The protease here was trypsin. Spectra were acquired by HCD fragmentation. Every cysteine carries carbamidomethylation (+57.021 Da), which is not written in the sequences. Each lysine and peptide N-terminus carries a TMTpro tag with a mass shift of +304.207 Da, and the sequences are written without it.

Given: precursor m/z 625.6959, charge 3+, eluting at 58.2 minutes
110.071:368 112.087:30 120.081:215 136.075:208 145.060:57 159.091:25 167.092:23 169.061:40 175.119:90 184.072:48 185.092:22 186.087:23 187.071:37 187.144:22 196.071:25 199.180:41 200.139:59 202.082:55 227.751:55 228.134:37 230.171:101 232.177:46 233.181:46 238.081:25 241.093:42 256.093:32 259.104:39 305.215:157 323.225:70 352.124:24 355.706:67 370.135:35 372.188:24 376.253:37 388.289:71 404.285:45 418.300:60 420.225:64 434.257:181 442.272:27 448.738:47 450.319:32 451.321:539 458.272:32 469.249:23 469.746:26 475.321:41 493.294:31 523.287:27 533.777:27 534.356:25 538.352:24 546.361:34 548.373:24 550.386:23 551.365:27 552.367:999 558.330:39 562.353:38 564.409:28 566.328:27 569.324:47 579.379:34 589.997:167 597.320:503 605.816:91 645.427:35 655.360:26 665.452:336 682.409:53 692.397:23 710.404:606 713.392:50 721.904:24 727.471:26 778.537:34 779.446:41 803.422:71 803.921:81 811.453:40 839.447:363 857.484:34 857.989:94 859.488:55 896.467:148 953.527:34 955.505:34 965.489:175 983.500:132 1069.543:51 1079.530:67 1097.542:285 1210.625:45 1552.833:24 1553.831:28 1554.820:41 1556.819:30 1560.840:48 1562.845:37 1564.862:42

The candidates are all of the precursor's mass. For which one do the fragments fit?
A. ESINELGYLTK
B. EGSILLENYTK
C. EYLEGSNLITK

Option C, EYLEGSNLITK. Per candidate, the matched b and y ions number 5 for A, 3 for B and 12 for C.

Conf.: confident
Labelled peaks: 552.367 -> y2 | 710.404 -> b3 | 451.321 -> y1 | 597.320 -> b2 | 839.447 -> b4 | 665.452 -> y3 | 1097.542 -> b7 | 136.075 -> imm. Y | 434.257 -> b1 | 965.489 -> b6-H2O | 305.215 -> cleaved tag | 896.467 -> b5 | 983.500 -> b6 | 1079.530 -> b7-H2O | 200.139 -> internal NL-CO | 145.060 -> internal GS | 202.082 -> internal SN | 682.409 -> a3 | 1069.543 -> a7 | 184.072 -> internal SN-H2O | 569.324 -> a2 | 1210.625 -> b8 | 241.093 -> internal GSN-H2O | 169.061 -> internal EG-H2O | 811.453 -> a4 | 259.104 -> internal GSN | 187.071 -> internal EG | 228.134 -> internal NL | 955.505 -> a6 | 778.537 -> y4 | 534.356 -> y2-H2O | 372.188 -> internal GSNL | 692.397 -> b3-H2O